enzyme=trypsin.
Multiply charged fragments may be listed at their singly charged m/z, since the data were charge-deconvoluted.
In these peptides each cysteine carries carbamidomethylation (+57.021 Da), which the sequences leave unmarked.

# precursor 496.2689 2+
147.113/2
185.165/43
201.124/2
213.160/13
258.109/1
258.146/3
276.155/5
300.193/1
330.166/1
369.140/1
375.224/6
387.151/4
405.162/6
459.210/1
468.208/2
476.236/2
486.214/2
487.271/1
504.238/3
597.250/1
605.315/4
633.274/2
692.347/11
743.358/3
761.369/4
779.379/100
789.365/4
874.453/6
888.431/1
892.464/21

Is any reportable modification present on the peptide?
No modifications to list.

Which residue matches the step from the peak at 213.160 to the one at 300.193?
The gap is 87.033, which matches serine (S), residue mass 87.032.

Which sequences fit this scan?
1. VLSSTEVEK | secure, 99%

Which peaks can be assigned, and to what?
147.113: y1; 185.165: a2; 201.124: int. LS; 213.160: b2; 258.146: y2-H2O; 276.155: y2; 300.193: b3; 330.166: int. TEV; 375.224: y3; 405.162: int. SSTE; 459.210: int. TEVE; 605.315: y5; 692.347: y6; 761.369: y7-H2O; 779.379: y7; 874.453: y8-H2O; 892.464: y8

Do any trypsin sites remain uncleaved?
No missed sites.

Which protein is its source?
Proteasome subunit alpha type (LOC113504569, A0A7E5WRF6, Trichoplusia ni), residues 227 to 235.